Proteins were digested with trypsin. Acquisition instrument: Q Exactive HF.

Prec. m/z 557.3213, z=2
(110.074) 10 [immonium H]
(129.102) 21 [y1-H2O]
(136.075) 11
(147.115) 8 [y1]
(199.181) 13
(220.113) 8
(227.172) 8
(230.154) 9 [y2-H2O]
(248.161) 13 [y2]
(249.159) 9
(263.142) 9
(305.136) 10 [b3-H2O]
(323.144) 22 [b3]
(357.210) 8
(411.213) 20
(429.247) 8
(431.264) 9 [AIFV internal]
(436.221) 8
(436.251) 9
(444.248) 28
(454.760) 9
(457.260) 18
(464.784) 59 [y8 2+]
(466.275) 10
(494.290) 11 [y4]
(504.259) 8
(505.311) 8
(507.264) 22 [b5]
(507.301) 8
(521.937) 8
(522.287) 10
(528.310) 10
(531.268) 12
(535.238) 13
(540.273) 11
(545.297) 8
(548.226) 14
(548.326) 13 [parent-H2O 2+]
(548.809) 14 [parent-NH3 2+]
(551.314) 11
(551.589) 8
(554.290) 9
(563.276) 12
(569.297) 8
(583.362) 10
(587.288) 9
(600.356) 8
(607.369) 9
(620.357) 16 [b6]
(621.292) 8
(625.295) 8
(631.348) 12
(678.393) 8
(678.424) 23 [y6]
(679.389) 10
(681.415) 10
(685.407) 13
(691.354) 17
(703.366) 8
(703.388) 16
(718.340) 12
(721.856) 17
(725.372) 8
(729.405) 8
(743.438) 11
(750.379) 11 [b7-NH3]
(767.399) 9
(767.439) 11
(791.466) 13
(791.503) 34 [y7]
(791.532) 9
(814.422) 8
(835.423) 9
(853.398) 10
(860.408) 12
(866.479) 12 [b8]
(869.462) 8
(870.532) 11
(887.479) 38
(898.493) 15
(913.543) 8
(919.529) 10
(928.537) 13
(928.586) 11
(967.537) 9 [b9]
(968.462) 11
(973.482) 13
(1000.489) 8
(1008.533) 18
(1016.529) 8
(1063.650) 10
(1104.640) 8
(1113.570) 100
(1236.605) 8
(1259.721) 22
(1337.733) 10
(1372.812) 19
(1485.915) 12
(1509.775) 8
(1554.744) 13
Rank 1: NAHLAIFVTK (99%)
Chemical formula: C52H84N14O13; Monoisotopic mass: 1112.6342 Da; Precursor error: -5.5 ppm; Explained intensity: 25%; Cleavages seen: 7 of 9; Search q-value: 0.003; Observed mass: 1112.628 Da; Residues the ladder does not order: N1-A2, F7-V8